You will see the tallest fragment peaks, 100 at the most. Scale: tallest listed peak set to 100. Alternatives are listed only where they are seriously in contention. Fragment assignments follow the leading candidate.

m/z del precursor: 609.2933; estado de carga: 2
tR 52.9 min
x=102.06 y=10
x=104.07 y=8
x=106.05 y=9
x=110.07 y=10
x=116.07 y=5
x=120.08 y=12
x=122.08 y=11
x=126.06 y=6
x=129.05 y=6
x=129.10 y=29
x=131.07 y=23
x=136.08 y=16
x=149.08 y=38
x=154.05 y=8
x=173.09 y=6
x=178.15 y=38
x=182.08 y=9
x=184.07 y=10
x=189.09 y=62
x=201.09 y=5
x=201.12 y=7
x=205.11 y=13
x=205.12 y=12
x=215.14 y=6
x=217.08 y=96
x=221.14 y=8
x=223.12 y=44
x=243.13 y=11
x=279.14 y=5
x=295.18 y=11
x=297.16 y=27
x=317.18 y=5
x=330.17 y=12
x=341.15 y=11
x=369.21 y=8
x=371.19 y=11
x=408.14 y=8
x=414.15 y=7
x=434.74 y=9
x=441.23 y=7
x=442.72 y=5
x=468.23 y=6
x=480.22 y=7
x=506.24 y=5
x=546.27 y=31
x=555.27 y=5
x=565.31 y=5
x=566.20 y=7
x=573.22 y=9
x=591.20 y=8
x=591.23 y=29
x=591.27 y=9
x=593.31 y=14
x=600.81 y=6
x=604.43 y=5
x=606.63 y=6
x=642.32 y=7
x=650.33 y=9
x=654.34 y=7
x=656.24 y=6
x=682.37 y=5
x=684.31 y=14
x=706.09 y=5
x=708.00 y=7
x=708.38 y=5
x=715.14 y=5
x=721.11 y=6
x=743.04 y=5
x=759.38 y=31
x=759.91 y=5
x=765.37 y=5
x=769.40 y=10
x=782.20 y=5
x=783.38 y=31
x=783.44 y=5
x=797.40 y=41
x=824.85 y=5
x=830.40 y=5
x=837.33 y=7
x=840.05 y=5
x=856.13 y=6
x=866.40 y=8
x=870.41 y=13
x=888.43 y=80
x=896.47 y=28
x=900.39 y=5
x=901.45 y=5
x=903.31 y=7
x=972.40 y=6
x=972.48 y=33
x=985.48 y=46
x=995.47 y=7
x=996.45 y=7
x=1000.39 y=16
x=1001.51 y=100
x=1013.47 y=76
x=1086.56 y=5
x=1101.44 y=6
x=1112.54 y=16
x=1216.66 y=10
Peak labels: {"y1 +S": 106.05, "y2 +V": 205.12, "y5 +HGF": 546.27, "y7 +NV": 759.38, "y8 +E": 888.43, "y9 +I": 1001.51, "b2 +SE": 217.08, "b3 +I": 330.17, "b8": 866.40, "b9 +F": 1013.47, "b10 +V": 1112.54, "y7-H2O++": 371.19, "y8-H2O": 870.41, "b9-H2O": 995.47, "b9-NH3": 996.45, "a2": 189.09, "a9": 985.48, "internal-VHGF": 441.23, "internal-ENVH": 480.22, "immonium E": 102.06, "immonium H": 110.07, "immonium F": 120.08}
Hits: {"SEIENVHGFVS": "99%"}
Monoisotopic mass: 1216.5724 Da | Mass error: -0.3 ppm | Backbone bonds with an ion: 7 of 10 | Protein: Disks large homolog 1 (DLG1, Q12959) | Position in protein: 143-153

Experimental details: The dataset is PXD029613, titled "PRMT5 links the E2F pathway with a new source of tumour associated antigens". The sample analysed here came from Homo sapiens. The sample: strain: HCT116; material: colon cancer cells. The peptides under study were measured in the absence of a protease digestion step. Acquisition instrument: Orbitrap Fusion Lumos.